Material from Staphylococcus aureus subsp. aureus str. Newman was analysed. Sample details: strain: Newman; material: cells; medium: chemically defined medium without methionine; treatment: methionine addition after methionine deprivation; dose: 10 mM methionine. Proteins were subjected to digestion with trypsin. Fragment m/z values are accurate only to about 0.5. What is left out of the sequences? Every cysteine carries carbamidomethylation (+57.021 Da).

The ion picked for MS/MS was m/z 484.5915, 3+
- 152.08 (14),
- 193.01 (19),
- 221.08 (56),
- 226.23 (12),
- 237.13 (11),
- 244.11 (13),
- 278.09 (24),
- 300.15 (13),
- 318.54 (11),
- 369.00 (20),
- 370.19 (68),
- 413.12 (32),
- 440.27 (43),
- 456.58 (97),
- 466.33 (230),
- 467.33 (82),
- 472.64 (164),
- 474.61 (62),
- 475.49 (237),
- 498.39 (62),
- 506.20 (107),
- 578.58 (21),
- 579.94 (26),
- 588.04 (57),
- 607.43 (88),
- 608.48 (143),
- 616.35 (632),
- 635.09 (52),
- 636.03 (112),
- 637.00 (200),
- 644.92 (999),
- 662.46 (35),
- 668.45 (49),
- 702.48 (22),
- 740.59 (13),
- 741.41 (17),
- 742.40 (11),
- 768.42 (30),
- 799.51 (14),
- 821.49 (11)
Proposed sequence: YGGYVLAHNK(+8)GEK(+8) [confident]
Mods: a heavy SILAC label on K10 and a heavy SILAC label on K13 | Elemental formula: C53[13C]12H98N14[15N]4O19 | Monoisotopic mass: 1450.7540 Da | Error: -0.9 ppm | Explained intensity: 57% | Cleavages seen: 6 of 12 | Taxon: Staphylococcus aureus | Observed mass: 1450.753 Da | Stretches of unproven order: A7-K13
Fragment annotation:
644.92	y12++
616.35	y11++
636.03	y12-H2O++
506.20	y9++
456.58	y8++
607.43	y11-H2O++
588.04	y10++
221.08	b2
413.12	a4
278.09	b3
799.51	y7